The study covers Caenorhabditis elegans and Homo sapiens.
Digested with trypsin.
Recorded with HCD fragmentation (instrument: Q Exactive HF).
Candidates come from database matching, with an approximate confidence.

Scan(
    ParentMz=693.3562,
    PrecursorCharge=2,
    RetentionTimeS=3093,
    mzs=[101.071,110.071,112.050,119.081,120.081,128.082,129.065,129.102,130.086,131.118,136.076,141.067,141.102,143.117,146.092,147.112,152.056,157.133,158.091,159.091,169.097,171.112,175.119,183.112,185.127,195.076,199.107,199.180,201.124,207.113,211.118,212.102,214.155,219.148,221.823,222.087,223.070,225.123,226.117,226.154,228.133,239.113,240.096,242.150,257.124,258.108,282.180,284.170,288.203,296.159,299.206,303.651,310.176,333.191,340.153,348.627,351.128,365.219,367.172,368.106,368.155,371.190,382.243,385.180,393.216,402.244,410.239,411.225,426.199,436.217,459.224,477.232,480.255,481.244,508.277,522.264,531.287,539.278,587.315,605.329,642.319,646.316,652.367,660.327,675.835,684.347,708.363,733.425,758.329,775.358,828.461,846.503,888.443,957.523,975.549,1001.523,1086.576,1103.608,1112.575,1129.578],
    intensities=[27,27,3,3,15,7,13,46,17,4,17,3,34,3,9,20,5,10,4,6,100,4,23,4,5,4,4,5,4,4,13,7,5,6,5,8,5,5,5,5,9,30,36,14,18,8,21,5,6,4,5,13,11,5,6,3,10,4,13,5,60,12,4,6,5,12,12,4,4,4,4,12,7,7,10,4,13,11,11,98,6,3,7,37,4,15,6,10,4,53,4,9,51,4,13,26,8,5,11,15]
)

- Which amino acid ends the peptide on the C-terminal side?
  Arginine (R).

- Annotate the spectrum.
  y1 175.119, y2 288.203, y3 402.244, y4 531.287, y5 660.327, y6 775.358, y7 888.443, y8 1001.523, y9 1129.578, b2 257.124, b3 385.180, y1-NH3 158.091, y5-H2O 642.319, y6-NH3 758.329, y7-NH3 2+ 436.217, b2-H2O 239.113, b2-NH3 240.096, b3-H2O 367.172, b3-NH3 368.155, b4-H2O 480.255, b4-NH3 481.244, b6-H2O 708.363, a1 101.071, prec-H2O 2+ 684.347

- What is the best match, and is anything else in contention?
  QQQLLN(deam)EENLR
P(correct): 99%

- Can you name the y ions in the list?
  y1, y2, y3, y4, y5, y6, y7, y8 and y9.

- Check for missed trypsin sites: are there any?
  No site was missed.

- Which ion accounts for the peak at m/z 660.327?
  The annotation at m/z 660.327 is y5, which stands for the last 5 residues (EENLR), charge 1+.